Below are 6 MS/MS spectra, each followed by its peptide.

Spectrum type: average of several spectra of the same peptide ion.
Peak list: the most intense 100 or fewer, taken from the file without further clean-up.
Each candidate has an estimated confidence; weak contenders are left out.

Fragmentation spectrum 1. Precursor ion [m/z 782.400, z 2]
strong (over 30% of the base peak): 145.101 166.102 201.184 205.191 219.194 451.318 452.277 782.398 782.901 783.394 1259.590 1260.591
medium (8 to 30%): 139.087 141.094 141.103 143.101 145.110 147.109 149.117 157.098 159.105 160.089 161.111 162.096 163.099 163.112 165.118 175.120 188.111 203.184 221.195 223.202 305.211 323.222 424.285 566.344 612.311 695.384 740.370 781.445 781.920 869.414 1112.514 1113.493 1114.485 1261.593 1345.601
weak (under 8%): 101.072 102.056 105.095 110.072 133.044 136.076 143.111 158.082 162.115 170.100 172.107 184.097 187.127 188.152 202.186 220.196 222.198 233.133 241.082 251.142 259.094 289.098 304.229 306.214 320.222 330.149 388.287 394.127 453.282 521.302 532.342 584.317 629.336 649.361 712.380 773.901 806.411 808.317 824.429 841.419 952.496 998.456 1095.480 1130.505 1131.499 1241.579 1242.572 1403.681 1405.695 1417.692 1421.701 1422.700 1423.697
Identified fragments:
imm. Q	101.072
imm. E	102.056
imm. C(cam)	133.044
cleaved tag	305.211
cleaved tag isotope	306.214
a1	424.285
y1	451.318
b1	452.277
b1 isotope	453.282
y2	566.344
a2	584.317
b2	612.311
y3	695.384
a3	712.380
b3	740.370
p(2+)	782.398
p(2+) isotope	782.901
p(2+) 2nd isotope	783.394
y4-H2O	806.411
y4	824.429
a4	841.419
b4	869.414
y5	952.496
b5	998.456
b6-H2O	1095.480
y6	1112.514
b6	1113.493
b6 isotope	1114.485
Peptide matches:
1. [iTRAQ8plex]-FC[Carbamidomethyl]QEEDK[iTRAQ8plex] (confidence 0.99)

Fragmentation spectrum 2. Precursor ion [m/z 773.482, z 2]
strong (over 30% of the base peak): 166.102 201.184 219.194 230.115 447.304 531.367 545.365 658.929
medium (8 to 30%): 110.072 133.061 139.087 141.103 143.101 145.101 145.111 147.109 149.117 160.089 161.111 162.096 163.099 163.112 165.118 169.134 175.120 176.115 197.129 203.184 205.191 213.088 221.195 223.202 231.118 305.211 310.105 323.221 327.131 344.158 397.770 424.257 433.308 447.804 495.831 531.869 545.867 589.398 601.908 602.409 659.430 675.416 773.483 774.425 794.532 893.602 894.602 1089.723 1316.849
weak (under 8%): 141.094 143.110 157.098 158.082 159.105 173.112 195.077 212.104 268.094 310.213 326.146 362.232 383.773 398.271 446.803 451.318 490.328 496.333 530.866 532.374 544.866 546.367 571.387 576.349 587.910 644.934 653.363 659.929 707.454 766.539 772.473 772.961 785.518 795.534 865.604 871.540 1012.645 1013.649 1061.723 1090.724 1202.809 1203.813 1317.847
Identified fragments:
y1	133.061
y2-H2O	212.104
y2-NH3	213.088
y2	230.115
y2 isotope	231.118
cleaved tag	305.211
PVI internal	310.213
y3-H2O	326.146
y3-NH3	327.131
y3	344.158
b1	362.232
PVIN internal	424.257
b4(2+)	495.831
b4(2+) isotope	496.333
b5(2+)	545.365
b5(2+) isotope	545.867
b5(2+) 2nd isotope	546.367
b6(2+)	601.908
b6(2+) isotope	602.409
y6	653.363
b7(2+)	658.929
b7(2+) isotope	659.430
b7(2+) 2nd isotope	659.929
b8(2+)	707.454
a2	766.539
p(2+)	773.483
b2	794.532
b2 isotope	795.534
a3	865.604
b3	893.602
b3 isotope	894.602
a5	1061.723
b5	1089.723
b5 isotope	1090.724
b6	1202.809
b6 isotope	1203.813
b7	1316.849
b7 isotope	1317.847
Peptide matches:
1. [iTRAQ8plex]-GK[iTRAQ8plex]VPVINPN (confidence 0.99)

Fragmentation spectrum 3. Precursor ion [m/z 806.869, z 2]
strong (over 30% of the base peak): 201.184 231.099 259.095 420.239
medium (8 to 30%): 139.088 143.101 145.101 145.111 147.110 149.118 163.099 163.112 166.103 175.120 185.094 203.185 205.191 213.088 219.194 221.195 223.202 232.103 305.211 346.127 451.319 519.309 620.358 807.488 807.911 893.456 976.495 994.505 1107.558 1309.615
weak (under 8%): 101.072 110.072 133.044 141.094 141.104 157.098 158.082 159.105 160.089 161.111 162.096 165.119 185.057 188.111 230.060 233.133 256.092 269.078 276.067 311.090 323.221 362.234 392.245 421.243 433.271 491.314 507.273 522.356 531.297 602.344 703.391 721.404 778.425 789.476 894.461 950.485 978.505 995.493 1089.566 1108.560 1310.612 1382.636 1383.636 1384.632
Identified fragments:
imm. C(cam)	133.044
y2-H2O	213.088
y2	231.099
y2 isotope	232.103
cleaved tag	305.211
y3	346.127
a1	392.245
b1	420.239
b1 isotope	421.243
a2	491.314
b2	519.309
b3-H2O	602.344
b3	620.358
b4-H2O	703.391
b4	721.404
b5	778.425
b6	893.456
b6 isotope	894.461
b7-H2O	976.495
b7	994.505
b7 isotope	995.493
b8-H2O	1089.566
b10	1382.636
b10 isotope	1383.636
b10 2nd isotope	1384.632
Peptide matches:
1. [iTRAQ8plex]-DVTTGDTLC[Carbamidomethyl]DPD (confidence 0.99)

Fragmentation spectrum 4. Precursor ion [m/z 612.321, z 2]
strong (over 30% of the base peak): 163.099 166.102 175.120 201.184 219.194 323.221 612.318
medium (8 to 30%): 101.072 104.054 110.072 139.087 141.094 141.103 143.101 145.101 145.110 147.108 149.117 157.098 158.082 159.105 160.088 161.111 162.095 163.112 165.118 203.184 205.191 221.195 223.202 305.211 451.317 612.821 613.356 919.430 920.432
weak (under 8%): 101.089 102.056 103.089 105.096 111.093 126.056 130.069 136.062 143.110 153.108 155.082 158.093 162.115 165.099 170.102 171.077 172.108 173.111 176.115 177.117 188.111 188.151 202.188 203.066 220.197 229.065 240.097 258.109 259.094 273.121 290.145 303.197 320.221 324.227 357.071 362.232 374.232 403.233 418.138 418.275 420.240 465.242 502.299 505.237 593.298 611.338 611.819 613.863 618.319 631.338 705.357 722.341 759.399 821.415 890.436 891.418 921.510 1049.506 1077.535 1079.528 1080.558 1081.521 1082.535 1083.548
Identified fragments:
imm. Q	101.072
imm. E	102.056
y1-NH3	158.093
y1	175.120
y2-NH3	273.121
y2	290.145
cleaved tag	305.211
y3	403.233
b1	465.242
y4	502.299
b2	593.298
p(2+)	612.318
p(2+) isotope	612.821
y5	631.338
b3	722.341
y6	759.399
b4	821.415
b6	1049.506
Peptide matches:
1. [iTRAQ8plex]-C[Carbamidomethyl]QEVIDR (confidence 0.90)

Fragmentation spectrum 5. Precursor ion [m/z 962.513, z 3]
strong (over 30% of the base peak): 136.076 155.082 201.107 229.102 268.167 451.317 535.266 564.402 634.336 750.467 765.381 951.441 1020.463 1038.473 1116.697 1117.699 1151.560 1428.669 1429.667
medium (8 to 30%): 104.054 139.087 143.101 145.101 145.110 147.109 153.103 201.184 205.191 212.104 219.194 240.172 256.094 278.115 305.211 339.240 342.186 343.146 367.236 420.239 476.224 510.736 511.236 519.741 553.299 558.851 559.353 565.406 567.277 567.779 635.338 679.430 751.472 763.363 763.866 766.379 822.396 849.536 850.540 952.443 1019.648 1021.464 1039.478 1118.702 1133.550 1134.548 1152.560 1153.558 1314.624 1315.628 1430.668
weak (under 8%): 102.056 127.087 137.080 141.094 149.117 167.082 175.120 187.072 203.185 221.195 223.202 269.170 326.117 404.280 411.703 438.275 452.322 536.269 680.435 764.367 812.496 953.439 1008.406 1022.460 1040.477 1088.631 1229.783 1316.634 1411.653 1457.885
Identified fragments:
imm. E	102.056
imm. M	104.054
PG-CO internal	127.087
imm. Y	136.076
imm. Y isotope	137.080
PG internal	155.082
GE internal	187.072
PM-CO internal	201.107
NP internal	212.104
PM internal	229.102
LPG internal	268.167
LPG internal isotope	269.170
YN internal	278.115
cleaved tag	305.211
PML internal	342.186
NPM internal	343.146
PGIV internal	367.236
b1	420.239
PGIVA internal	438.275
y1	451.317
y1 isotope	452.322
b2	535.266
b2 isotope	536.269
PGIVAD internal	553.299
y8(2+)	558.851
y8(2+) isotope	559.353
y2	564.402
y2 isotope	565.406
b3	634.336
b3 isotope	635.338
y3	679.430
y3 isotope	680.435
y4	750.467
y4 isotope	751.472
b4	765.381
b4 isotope	766.379
b5	822.396
y5	849.536
y5 isotope	850.540
b6	951.441
b6 isotope	952.443
b6 2nd isotope	953.439
y7	1019.648
b7-H2O	1020.463
b7-H2O isotope	1021.464
b7-H2O 2nd isotope	1022.460
b7	1038.473
b7 isotope	1039.478
b7 2nd isotope	1040.477
y8	1116.697
y8 isotope	1117.699
y8 2nd isotope	1118.702
b8-H2O	1133.550
b8-H2O isotope	1134.548
b8	1151.560
b8 isotope	1152.560
b8 2nd isotope	1153.558
y9	1229.783
b9	1314.624
b9 isotope	1315.628
b9 2nd isotope	1316.634
b10-NH3	1411.653
b10	1428.669
b10 isotope	1429.667
b10 2nd isotope	1430.668
y11	1457.885
Peptide matches:
1. [iTRAQ8plex]-DDVMGESLYNPMLPGIVADLK[iTRAQ8plex] (confidence 0.99)

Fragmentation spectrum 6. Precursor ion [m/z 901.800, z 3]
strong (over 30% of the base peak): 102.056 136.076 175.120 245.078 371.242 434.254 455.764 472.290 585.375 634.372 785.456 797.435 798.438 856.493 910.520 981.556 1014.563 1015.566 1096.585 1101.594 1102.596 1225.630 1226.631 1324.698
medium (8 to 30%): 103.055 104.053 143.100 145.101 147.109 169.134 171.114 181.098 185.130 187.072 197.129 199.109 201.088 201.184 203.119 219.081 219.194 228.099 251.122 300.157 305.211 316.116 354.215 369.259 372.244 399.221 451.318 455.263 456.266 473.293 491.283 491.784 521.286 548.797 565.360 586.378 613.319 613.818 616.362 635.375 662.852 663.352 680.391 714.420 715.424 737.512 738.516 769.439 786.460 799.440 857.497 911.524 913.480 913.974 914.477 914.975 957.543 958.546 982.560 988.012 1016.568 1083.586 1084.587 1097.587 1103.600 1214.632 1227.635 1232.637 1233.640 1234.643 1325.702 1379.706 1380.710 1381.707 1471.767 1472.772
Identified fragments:
imm. E	102.056
imm. M	104.053
imm. Y	136.076
PV-CO internal	169.134
TP-CO internal	171.114
y1	175.120
TP-H2O internal	181.098
LA internal	185.130
AD internal	187.072
PV internal	197.129
TP internal	199.109
AE internal	201.088
MS internal	219.081
DE internal	245.078
LAD internal	300.157
cleaved tag	305.211
ADE internal	316.116
y3-NH3	354.215
y3	371.242
y3 isotope	372.244
b1	434.254
y4-NH3	455.263
y4	472.290
y4 isotope	473.293
b2	521.286
y5	585.375
y5 isotope	586.378
b3-H2O	616.362
b3	634.372
b3 isotope	635.375
y6	714.420
y6 isotope	715.424
a4	769.439
y7	785.456
y7 isotope	786.460
b4	797.435
b4 isotope	798.438
b4 2nd isotope	799.440
y8	856.493
y8 isotope	857.497
b5	910.520
b5 isotope	911.524
y9	957.543
y9 isotope	958.546
b6	981.556
b6 isotope	982.560
y10	1014.563
y10 isotope	1015.566
y10 2nd isotope	1016.568
y11-H2O	1083.586
y11-H2O isotope	1084.587
b7	1096.585
b7 isotope	1097.587
y11	1101.594
y11 isotope	1102.596
y11 2nd isotope	1103.600
y12-H2O	1214.632
b8	1225.630
b8 isotope	1226.631
b8 2nd isotope	1227.635
y12	1232.637
y12 isotope	1233.640
y12 2nd isotope	1234.643
b9	1324.698
b9 isotope	1325.702
y13	1379.706
y13 isotope	1380.710
y13 2nd isotope	1381.707
b10	1471.767
b10 isotope	1472.772
Peptide matches:
1. [iTRAQ8plex]-ESLYLADEVFMSGTAAEITPVR (confidence 0.99)

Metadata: Source species: Escherichia coli. Peptide fragmentation: HCD.